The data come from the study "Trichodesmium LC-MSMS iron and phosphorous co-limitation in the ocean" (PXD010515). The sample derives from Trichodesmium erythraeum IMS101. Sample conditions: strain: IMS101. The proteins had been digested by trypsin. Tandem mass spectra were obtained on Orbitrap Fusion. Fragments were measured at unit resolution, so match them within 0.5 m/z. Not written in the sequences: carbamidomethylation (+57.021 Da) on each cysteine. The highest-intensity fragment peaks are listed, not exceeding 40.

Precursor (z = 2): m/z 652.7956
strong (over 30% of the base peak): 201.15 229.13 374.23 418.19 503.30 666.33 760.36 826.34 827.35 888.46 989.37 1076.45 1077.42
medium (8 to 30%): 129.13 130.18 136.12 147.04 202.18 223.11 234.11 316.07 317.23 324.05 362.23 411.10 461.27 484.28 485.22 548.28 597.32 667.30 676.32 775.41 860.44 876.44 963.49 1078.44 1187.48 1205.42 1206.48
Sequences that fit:
#1 VESYCYEGGIK (99%)
Modified residues: only the fixed ones | Calculated monoisotopic mass: 1303.5755 Da | Matched intensity: 65% | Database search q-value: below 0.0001 | Source protein: DNA topoisomerase (ATP-hydrolyzing) (Tery_3961, Q10XN8) | Residues: 221-231 | Organism: Trichodesmium erythraeum | Observed mass: 1303.577 Da
Ion assignments:
| m/z | ion |
|---|---|
| 201.15 | a2 |
| 1076.45 | y9 |
| 826.34 | y7 |
| 229.13 | b2 |
| 374.23 | y4 |
| 666.33 | y6 |
| 1077.42 | y9 M+1 |
| 827.35 | y7 M+1 |
| 989.37 | y8 |
| 503.30 | y5 |
| 136.12 | imm(Y) |
| 129.13 | y1-H2O |
| 667.30 | y6 M+1 |
| 147.04 | y1 |
| 1205.42 | y10 |
| 317.23 | y3 |
| 316.07 | b3 |
| 1206.48 | y10 M+1 |
| 1187.48 | y10-H2O |
| 461.27 | b4-H2O |